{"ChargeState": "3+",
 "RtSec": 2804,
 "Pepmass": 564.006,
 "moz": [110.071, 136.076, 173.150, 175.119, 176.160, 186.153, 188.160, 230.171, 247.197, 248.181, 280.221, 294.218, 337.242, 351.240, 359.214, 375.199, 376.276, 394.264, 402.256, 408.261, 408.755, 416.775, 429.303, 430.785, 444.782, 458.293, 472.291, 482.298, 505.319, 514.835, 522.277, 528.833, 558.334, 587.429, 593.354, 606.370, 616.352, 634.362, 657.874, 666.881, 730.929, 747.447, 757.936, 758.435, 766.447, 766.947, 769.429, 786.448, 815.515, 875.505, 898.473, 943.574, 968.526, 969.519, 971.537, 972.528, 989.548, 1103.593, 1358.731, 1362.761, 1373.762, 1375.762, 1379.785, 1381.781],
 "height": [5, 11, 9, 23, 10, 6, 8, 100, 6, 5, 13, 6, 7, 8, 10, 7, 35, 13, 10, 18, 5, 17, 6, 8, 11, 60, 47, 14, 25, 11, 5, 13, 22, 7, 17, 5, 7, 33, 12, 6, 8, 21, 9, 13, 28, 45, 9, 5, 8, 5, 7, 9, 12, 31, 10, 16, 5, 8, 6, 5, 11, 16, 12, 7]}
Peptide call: (tmt)-K(tmt)NNQIEEK(tmt) (confidence 99%)
Modified residues: a TMT 6/10/11-plex tag on the N-terminus, a TMT 6/10/11-plex tag on K1 and a TMT 6/10/11-plex tag on K8
Elemental formula: C65[13C]12H131N16[15N]3O22
Cleavages seen: 7 of 7
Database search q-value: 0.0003
Taxon: Saccharomyces cerevisiae
Observed mass: 1688.996 Da
What each peak is: 230.171 -> cleaved tag, 294.218 -> b1++, 351.240 -> b2++, 376.276 -> y1+, 408.261 -> b3++, 472.291 -> b4++, 505.319 -> y2+, 528.833 -> b5++, 558.334 -> p-NH3+++, 587.429 -> b1+, 593.354 -> b6++, 616.352 -> y3-H2O+, 634.362 -> y3+, 657.874 -> b7++, 747.447 -> y4+, 815.515 -> b3+, 875.505 -> y5+, 943.574 -> b4+, 971.537 -> y6-H2O+, 972.528 -> y6-NH3+, 989.548 -> y6+, 1103.593 -> y7+

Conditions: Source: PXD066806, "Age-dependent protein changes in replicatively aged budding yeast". The sample derives from Saccharomyces cerevisiae. Recorded for this sample: strain: BY4743 (diploid); material: isolated nuclei. Protease for the digest: trypsin. Instrument = Q Exactive.